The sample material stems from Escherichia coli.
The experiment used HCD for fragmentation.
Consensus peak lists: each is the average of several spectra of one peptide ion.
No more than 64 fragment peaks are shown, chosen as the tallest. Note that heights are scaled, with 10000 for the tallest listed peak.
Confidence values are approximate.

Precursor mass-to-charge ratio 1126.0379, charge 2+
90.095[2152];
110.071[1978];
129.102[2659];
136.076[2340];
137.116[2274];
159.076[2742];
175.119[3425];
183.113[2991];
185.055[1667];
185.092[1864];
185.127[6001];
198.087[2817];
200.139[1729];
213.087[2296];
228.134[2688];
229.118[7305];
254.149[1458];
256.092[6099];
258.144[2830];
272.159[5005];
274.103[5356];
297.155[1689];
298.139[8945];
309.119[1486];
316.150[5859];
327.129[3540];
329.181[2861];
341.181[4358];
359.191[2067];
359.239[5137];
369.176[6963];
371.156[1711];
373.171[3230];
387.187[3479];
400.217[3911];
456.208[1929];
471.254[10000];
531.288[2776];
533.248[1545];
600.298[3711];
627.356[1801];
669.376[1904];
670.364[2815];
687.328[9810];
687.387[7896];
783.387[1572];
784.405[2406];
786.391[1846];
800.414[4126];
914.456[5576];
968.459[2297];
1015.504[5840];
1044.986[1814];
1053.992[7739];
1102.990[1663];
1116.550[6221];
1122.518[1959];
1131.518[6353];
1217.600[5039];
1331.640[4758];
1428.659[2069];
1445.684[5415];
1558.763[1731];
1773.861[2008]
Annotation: 175.119 [y1 +R], 968.459 [y18++], 229.118 [b2 +LD], 316.150 [b3 +S], 387.187 [b4 +A], 298.139 [b3-H2O], 369.176 [b4-H2O], 359.191 [a4]
Candidate sequences:
  LDSAVTN(deam)LNN(deam)TTTNLSEAQSR (0.10)
  LDSAVTN(deam)LN(deam)NTTTNLSEAQSR (0.10)
  LDSAVTNLN(deam)N(deam)TTTNLSEAQSR (0.05)
  LDSAVTNLN(deam)NTTTN(deam)LSEAQSR (0.05)
Same sequence; the site is what is uncertain.